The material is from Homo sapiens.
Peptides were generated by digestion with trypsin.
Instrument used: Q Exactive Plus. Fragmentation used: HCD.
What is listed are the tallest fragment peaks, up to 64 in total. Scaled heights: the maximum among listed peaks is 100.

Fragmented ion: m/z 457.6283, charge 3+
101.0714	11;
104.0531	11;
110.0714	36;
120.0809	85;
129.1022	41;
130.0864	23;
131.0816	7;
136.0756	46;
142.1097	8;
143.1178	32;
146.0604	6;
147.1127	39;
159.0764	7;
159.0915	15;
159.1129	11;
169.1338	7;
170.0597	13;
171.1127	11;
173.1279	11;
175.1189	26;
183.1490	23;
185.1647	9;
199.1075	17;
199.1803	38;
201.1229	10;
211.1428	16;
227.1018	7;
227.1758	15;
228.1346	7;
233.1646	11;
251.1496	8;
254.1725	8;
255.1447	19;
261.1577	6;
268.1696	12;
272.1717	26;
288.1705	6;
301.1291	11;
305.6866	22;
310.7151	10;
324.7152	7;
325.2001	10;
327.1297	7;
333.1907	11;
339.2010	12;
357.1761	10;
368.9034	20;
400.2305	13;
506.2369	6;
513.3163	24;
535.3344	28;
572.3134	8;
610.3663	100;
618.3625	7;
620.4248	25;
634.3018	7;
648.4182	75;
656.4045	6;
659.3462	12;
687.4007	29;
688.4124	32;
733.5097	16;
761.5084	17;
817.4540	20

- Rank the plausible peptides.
  PARPLLLPLQPR (very strong, 99%)

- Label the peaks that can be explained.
  imm. Q (101.07); y1 (175.12); y2-NH3 (255.14); b5^2+ (268.17); y2 (272.17); y5^2+ (305.69); b6^2+ (324.72); b3 (325.20); int(PLQ) (339.20); y3 (400.23); y4 (513.32); b5 (535.33); y5 (610.37); a6 (620.42); b6 (648.42); a7 (733.51); b7 (761.51)

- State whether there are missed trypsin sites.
  There are none.

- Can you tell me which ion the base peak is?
  m/z 610.3663, ion y5, the last 5 residues (PLQPR), charge 1+.

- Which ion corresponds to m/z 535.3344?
  Identity of m/z 535.3344: b5 - the first 5 residues (PARPL), charge 1+.

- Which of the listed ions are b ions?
  b3, b5, b6 and b7.